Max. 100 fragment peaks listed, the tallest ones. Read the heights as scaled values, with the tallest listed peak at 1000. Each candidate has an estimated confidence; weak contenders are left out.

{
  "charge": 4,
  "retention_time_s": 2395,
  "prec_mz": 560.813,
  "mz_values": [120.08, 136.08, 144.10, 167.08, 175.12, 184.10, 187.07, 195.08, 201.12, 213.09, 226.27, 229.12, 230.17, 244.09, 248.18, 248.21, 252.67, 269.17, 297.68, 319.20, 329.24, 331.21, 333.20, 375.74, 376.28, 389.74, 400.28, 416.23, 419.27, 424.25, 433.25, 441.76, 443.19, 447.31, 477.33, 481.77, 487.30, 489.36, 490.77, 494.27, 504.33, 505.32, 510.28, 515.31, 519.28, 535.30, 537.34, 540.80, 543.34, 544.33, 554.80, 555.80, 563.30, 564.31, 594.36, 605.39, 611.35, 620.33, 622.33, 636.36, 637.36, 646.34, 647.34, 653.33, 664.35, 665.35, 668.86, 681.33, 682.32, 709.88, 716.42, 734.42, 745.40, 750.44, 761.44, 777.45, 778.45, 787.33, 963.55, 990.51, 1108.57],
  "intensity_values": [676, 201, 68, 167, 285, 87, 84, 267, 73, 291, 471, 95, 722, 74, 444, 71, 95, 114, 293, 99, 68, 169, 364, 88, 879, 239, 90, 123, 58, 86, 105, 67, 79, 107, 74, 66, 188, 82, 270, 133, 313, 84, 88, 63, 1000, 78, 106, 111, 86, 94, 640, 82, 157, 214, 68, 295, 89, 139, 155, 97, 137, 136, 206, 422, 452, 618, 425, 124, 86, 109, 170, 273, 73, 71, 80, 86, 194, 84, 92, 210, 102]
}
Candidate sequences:
#1 (tmt)-VAHGALSDGAIDAVETQK(tmt) (prob. 0.99)
Monoisotopic mass: 2239.2214 Da; Share of listed intensity explained: 47%; Order not shown by the fragments: A13-V14
Identified fragments: 187.07 is int(DA), 201.12 is int(LS), 229.12 is int(ID), 230.17 is cleaved tag, 244.09 is int(DGA), 252.67 is y(2)++, 269.17 is b(3)++, 297.68 is b(4)++, 329.24 is b(1)+, 333.20 is b(5)++, 376.28 is y(1)+, 389.74 is b(6)++, 400.28 is b(2)+, 424.25 is b(7)-H2O++, 433.25 is b(7)++, 481.77 is b(8)-H2O++, 487.30 is y(2)-NH3+, 490.77 is b(8)++, 504.33 is y(2)+, 510.28 is y(7)++, 519.28 is b(9)++, 537.34 is b(3)+, 554.80 is b(10)++, 594.36 is b(4)+, 605.39 is y(3)+, 611.35 is b(11)++, 622.33 is y(10)-NH3++, 668.86 is b(12)++, 716.42 is y(4)-H2O+, 734.42 is y(4)+

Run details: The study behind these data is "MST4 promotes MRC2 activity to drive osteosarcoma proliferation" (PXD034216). The sample is from Homo sapiens. Experimental condition: strain: SaOS-2; material: osteosarcoma cells; tmt mix: MST4 overexpression and empty vector control, three replicates each. Peptides were produced with trypsin as the protease. Measured on Orbitrap Fusion (HCD).